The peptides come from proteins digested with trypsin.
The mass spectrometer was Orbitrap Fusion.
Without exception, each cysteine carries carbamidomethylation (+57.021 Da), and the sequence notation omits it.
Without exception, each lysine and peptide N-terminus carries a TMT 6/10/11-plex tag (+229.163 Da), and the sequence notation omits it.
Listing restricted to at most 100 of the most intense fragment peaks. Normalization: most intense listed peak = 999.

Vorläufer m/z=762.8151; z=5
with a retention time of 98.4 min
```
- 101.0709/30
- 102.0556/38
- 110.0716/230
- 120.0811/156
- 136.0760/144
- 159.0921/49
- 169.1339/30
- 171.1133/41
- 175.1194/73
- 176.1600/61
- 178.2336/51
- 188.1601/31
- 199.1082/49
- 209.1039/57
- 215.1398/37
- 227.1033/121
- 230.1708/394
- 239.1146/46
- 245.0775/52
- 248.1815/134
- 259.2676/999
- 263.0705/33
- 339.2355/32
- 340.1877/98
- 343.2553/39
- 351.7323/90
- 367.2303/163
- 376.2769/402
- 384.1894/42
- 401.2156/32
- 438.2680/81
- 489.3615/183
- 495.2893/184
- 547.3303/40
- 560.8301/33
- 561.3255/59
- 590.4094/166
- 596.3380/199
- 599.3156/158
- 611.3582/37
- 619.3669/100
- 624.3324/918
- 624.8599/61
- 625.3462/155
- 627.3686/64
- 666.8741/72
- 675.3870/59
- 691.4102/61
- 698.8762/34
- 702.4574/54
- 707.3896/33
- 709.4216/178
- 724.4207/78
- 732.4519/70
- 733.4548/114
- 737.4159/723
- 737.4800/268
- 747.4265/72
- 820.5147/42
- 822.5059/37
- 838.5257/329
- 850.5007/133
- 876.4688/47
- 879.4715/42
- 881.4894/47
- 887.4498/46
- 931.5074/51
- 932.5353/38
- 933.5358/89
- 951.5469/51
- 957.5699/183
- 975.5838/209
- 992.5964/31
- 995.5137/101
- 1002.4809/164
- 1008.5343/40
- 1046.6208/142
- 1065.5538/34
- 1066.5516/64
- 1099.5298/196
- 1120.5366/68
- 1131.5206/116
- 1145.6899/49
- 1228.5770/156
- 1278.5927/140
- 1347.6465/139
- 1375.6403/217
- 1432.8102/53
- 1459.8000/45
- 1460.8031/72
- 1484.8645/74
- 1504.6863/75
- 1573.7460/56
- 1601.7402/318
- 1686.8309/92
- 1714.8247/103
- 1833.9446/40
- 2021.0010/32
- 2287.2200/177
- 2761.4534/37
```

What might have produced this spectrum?
HAGELLTPPGKDEMDEFPELVAHTFTIK - confident, 98%

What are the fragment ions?
102.0556 (imm E); 110.0716 (imm H); 120.0811 (imm F); 171.1133 (internal-VA); 199.1082 (internal-TP); 209.1039 (internal-AH); 215.1398 (internal-LT); 227.1033 (internal-PE); 230.1708 (whole tag); 239.1146 (internal-HT); 245.0775 (internal-DE); 339.2355 (a(1)); 340.1877 (internal-PEL); 367.2303 (b(1)); 376.2769 (y(1)); 438.2680 (b(2)); 489.3615 (y(2)); 495.2893 (b(3)); 590.4094 (y(3)); 596.3380 (a(4)); 624.3324 (b(4)); 627.3686 (internal-PGKD); 709.4216 (a(5)); 724.4207 (internal-PPGKD); 737.4159 (b(5)); 737.4800 (y(4)); 820.5147 (y(5)-H2O); 822.5059 (a(6)); 838.5257 (y(5)); 850.5007 (b(6)); 887.4498 (internal-PGKDEM); 933.5358 (b(7)-H2O); 951.5469 (b(7)); 957.5699 (y(6)-H2O); 975.5838 (y(6)); 995.5137 (y(15)-NH3++); 1046.6208 (y(7)); 1145.6899 (y(8)); 1484.8645 (y(11))